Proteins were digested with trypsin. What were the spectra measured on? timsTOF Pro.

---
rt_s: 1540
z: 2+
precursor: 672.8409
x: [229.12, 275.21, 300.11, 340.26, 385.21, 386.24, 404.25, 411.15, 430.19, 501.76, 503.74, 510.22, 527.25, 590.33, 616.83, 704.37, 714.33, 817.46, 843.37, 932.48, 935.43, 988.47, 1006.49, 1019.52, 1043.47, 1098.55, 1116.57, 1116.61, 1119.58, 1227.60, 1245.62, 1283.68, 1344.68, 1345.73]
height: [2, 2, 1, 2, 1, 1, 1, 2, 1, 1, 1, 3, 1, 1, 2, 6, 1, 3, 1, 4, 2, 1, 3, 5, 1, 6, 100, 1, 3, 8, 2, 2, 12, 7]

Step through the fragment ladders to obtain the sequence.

With a charge of 2+, the precursor at m/z 672.8409 amounts to 1343.667 Da as a neutral molecule.

Beginning at water plus a proton (19.018), read the y ions from the C-terminus:
y2 275.21: +256.19 = perhaps K + K
y3 404.25: +129.04 = E
y4 590.33: +186.08 = W
y5 704.37: +114.04 = N
y6 817.46: +113.09 = L/I
y7 932.48: +115.02 = D
y8 1019.52: +87.04 = S
y9 1116.57: +97.05 = P
y10 1245.62: +129.05 = E
MH+ exceeds the last y ion by 99.05, corresponding to V

These steps get as far as VEPSDLNWE<gap 256.19>, leaving the gaps open. Each L may be isoleucine.

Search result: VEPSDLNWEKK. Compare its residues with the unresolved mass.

256.19: KK, 256.190 by calculation
Whole peptide: calculated 1343.672 Da, measured 1343.667.

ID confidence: 0.99
Identified fragments: 229.12 is b2, 275.21 is y2, 386.24 is y3-H2O, 404.25 is y3, 510.22 is b5-H2O, 527.25 is int PSDLN, 590.33 is y4, 704.37 is y5, 817.46 is y6, 932.48 is y7, 1019.52 is y8, 1098.55 is y9-H2O, 1116.57 is y9, 1227.60 is y10-H2O, 1245.62 is y10, 1344.68 is parent